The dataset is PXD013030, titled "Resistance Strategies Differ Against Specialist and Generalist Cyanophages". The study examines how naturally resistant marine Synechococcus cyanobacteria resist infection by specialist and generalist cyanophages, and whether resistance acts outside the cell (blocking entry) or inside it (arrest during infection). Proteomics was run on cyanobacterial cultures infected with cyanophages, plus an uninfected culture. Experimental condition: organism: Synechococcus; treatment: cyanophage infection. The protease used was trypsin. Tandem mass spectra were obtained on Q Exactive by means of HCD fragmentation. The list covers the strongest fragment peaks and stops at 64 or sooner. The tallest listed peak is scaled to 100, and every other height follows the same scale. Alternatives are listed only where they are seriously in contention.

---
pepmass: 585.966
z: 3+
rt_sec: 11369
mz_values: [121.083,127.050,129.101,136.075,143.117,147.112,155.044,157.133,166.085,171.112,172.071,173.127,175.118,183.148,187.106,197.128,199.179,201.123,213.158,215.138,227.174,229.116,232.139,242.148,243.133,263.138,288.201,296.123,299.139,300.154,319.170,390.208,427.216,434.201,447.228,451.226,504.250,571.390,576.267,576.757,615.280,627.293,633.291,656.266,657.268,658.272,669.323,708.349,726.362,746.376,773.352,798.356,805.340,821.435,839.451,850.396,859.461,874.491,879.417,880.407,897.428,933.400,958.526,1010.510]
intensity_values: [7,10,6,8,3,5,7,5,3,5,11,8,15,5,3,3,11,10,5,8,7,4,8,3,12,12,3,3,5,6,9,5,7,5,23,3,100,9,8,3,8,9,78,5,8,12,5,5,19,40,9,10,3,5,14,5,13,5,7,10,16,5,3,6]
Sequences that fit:
* GNPTVEAEVLLEGGASGR - secure
Bond coverage: 12 of 17
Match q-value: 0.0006
Stretches of unproven order: G1-N2, P3-A7
What each peak is:
175.118: y1
232.139: y2
319.170: y3
390.208: y4
447.228: y5
504.250: y6
633.291: y7
746.376: y8
859.461: y9
958.526: y10
172.071: b2
669.323: b7
798.356: b8
897.428: b9
1010.510: b10
615.280: y7-H2O
155.044: b2-NH3
451.226: b5-H2O
879.417: b9-H2O
880.407: b9-NH3
173.127: TV-CO internal
199.179: LL-CO internal
201.123: TV internal
213.158: VL internal
215.138: LE-CO internal
227.174: LL internal
229.116: VE internal
243.133: LE internal
300.154: VEA internal
427.216: PTVE internal
627.293: PTVEAE internal